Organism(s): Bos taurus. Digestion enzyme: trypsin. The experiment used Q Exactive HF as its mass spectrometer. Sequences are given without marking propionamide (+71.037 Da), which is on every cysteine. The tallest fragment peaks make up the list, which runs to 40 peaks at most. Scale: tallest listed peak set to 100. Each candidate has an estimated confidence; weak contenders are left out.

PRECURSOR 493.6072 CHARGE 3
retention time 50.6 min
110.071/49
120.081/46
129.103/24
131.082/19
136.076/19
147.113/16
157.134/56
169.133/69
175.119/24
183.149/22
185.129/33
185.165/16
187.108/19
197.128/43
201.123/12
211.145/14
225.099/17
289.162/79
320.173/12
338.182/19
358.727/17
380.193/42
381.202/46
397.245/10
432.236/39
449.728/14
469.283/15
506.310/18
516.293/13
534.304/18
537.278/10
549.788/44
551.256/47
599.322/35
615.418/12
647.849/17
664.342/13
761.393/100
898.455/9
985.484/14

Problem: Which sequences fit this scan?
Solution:
1. LAPVLSHPIFDNR (confidence 0.99)

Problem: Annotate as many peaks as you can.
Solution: 110.07 immonium H | 120.08 immonium F | 157.13 a2 | 169.13 int(PV-CO) | 175.12 y1 | 183.15 int(PI-CO) | 185.13 b2 | 197.13 int(PV) | 201.12 int(LS) | 211.15 int(PI) | 225.10 int(SH) | 289.16 y2 | 320.17 int(LSH-H2O) | 338.18 int(LSH) | 381.20 y6++ | 397.25 int(PVLS) | 432.24 y11+++ | 449.73 y7++ | 534.30 int(PVLSH) | 549.79 y9++ | 551.26 y4 | 599.32 y10++ | 647.85 y11++ | 664.34 y5 | 761.39 y6 | 898.46 y7 | 985.48 y8